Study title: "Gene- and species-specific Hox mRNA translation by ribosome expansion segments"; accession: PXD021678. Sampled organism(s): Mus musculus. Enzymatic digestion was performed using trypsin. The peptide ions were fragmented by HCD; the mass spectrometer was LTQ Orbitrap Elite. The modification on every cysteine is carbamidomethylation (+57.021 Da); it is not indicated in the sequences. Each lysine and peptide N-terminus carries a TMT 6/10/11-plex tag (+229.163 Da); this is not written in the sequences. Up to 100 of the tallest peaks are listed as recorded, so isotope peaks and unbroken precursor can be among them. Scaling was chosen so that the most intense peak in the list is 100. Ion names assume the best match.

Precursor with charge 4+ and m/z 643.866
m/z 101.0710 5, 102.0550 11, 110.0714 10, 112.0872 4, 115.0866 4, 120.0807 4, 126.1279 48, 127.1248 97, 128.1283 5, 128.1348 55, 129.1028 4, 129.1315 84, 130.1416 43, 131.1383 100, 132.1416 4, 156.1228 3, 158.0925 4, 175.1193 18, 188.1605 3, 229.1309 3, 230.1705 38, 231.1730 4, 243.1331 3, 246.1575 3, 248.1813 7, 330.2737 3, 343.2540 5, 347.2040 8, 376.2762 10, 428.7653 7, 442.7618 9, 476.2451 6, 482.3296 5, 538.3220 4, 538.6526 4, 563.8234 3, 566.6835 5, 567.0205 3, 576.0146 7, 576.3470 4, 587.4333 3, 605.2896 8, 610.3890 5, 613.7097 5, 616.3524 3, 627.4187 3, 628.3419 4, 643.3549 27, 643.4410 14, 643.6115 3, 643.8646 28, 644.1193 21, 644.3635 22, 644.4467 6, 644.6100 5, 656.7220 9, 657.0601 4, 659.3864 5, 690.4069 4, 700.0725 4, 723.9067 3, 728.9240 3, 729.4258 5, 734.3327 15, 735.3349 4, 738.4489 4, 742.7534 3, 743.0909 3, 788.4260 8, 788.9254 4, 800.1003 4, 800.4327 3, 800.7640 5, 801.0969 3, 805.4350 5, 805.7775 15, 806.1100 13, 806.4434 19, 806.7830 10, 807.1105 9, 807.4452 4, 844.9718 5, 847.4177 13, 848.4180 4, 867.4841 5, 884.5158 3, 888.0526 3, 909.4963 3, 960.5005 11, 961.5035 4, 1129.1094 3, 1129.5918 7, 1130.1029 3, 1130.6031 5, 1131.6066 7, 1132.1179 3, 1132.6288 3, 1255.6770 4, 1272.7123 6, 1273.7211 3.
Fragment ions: 175.1193 is y1 +R | 246.1575 is y2 +A | 347.2040 is y3 +T | 476.2451 is y4 +E | 605.2896 is y5 +E | 734.3327 is y6 +E | 847.4177 is y7 +I | 960.5005 is y8 +L | 659.3864 is y9++ +K | 723.9067 is y10++ +E | 788.4260 is y11++ +E | 844.9718 is y12++ +I | 909.4963 is y13++ +E | 343.2540 is b1 +I | 627.4187 is b3 +RQ | 884.5158 is b5 +QE | 442.7618 is b5++ | 563.8234 is b7++ +IE | 1255.6770 is b8 +E | 628.3419 is b8++ | 538.3220 is b9+++ +K | 576.0146 is b10+++ +L | 613.7097 is b11+++ +I | 656.7220 is b12+++ +E | 742.7534 is b14+++ +EE | 800.1003 is b16+++ +TA | 158.0925 is y1-NH3 | 229.1309 is y2-NH3 | 482.3296 is b2-NH3 | 610.3890 is b3-NH3 | 738.4489 is b4-NH3 | 867.4841 is b5-NH3 | 643.8646 is prec++++ | 243.1331 is int(EI) | 616.3524 is int(EEK) | 101.0710 is Imm-Q | 102.0550 is Imm-E | 112.0872 is Imm-R-NH3 | 230.1705 is whole tag | 126.1279 is reporter | 127.1248 is reporter | 128.1283 is reporter | 128.1348 is reporter | 129.1315 is reporter | 130.1416 is reporter | 131.1383 is reporter | 132.1416 is reporter isotope | 231.1730 is whole tag isotope | 538.6526 is b9+++ isotope | 576.3470 is b10+++ isotope | 644.1193 is prec++++ isotope | 657.0601 is b12+++ isotope | 735.3349 is y6 isotope | 743.0909 is b14+++ isotope | 788.9254 is y11++ isotope | 800.4327 is b16+++ isotope | 800.7640 is b16+++ 2nd isotope | 801.0969 is b16+++ 3rd isotope | 848.4180 is y7 isotope | 961.5035 is y8 isotope
Proposed sequence: IRQQEIEEKLIEEETAR 0.99
Mods: only the fixed ones; Calculated monoisotopic mass: 2571.4274 Da; From protein: Arginine and glutamate-rich protein 1 (Arglu1, Q3UL36); Protein's organism: Mus musculus; Neutral mass: 2571.435 Da; Order taken from the database: R2-Q3